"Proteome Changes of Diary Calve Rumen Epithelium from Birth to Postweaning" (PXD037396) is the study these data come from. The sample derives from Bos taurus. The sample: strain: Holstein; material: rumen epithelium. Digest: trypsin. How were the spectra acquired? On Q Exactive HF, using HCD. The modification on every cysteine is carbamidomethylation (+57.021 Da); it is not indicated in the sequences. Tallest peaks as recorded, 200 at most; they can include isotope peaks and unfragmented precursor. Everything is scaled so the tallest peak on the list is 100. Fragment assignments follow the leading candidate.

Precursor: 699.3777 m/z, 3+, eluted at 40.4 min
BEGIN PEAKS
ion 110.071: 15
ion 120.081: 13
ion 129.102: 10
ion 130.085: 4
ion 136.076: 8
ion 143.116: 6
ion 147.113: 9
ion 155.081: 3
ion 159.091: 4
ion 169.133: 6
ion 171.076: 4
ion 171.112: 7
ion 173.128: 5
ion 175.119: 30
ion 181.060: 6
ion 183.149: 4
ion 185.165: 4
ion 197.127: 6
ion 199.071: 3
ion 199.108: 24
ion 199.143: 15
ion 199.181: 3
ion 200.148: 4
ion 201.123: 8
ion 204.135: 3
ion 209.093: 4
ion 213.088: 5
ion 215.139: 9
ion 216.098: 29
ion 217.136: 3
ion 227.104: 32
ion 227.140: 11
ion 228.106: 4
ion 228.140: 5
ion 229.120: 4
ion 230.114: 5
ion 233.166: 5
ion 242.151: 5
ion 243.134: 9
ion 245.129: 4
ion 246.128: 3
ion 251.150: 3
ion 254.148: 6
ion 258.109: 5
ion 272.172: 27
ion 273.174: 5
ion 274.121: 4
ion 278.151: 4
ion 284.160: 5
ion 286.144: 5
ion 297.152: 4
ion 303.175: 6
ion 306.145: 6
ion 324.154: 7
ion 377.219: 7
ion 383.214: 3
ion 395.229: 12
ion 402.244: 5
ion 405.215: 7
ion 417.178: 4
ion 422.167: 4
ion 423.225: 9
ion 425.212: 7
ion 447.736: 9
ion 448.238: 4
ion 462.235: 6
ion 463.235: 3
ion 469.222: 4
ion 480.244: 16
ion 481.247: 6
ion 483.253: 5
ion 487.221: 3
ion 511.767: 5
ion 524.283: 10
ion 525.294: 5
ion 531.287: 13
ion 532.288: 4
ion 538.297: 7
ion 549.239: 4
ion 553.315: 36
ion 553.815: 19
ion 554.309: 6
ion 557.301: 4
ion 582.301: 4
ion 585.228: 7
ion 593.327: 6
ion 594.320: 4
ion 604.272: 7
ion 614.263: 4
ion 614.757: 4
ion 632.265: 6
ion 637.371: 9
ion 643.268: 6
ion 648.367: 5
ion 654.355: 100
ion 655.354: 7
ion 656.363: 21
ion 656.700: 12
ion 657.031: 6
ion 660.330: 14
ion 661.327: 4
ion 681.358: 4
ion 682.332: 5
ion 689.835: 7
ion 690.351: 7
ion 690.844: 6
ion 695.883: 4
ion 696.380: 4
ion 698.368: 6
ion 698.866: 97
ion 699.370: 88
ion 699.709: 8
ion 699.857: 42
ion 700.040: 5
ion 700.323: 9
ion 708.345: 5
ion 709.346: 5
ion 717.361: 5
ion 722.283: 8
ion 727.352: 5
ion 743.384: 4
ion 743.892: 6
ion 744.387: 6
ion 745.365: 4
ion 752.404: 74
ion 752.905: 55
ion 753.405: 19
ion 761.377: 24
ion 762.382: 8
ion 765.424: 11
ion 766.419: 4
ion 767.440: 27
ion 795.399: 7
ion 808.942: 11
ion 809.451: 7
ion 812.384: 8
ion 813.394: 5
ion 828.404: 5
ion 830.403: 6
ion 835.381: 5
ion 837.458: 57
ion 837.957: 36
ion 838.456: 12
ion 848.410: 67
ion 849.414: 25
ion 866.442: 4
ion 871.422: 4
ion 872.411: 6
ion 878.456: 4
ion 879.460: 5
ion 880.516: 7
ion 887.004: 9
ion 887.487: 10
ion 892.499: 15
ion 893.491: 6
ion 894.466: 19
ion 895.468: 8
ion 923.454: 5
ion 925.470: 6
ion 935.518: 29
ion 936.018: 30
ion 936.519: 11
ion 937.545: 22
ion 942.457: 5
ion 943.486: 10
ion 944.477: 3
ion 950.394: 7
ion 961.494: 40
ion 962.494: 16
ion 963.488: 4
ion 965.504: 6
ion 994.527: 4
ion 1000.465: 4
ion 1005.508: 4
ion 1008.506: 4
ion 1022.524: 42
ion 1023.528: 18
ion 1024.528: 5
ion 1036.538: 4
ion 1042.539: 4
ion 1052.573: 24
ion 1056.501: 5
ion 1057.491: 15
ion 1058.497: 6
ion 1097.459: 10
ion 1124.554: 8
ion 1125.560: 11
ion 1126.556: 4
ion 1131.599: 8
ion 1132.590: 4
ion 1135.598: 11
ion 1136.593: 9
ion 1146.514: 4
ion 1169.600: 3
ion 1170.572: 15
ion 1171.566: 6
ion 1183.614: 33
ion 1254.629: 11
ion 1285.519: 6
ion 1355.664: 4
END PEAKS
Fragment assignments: 175.119 y1 +R, 303.175 y2 +Q, 402.244 y3 +V, 531.287 y4 +E, 660.330 y5 +E, 761.377 y6 +T, 848.410 y7 +S, 961.494 y8 +L, 1131.599 y10 +GI, 197.127 b2 +VP, 524.283 b5 +AQQ, 637.371 b6 +L, 765.424 b7 +Q, 894.466 b8 +E, 965.504 b9 +A, 1022.524 b10 +G, 1135.598 b11 +I, 830.403 y7-H2O, 943.486 y8-H2O, 557.301 y10-H2O++, 169.133 a2, 994.527 a10, 699.370 precursor+++, 242.151 internal AGI, 258.109 internal EAG, 425.212 internal PAQQ, 538.297 internal PAQQL, 532.288 y4 M+1, 699.709 precursor+++ M+1, 700.040 precursor+++ M+2, 762.382 y6 M+1, 849.414 y7 M+1, 895.468 b8 M+1, 962.494 y8 M+1, 1023.528 b10 M+1, 1024.528 b10 M+2, 1136.593 b11 M+1
Potential peptides:
1. VPAQQLQEAGILSTEEVQR, 90%
Elemental formula: C89H150N26O32 | Calculated mass: 2095.0909 Da | Matched intensity: 25% | Bond coverage: 15 of 18 | Source protein: Plectin (PLEC, A0A3Q1MRS3) | Residues: 2818-2836 | Neutral mass: 2095.111 Da | Order not fixed by the main ion series: V1-P2, A3-Q5
Another precursor seems to contribute: SQMDGLIPGVEPR [z=2] - 216.098 b2, 272.172 y2, 632.265 b6, 654.355 y6, 767.440 y7, 937.545 y9, 1052.573 y10, 1183.614 y11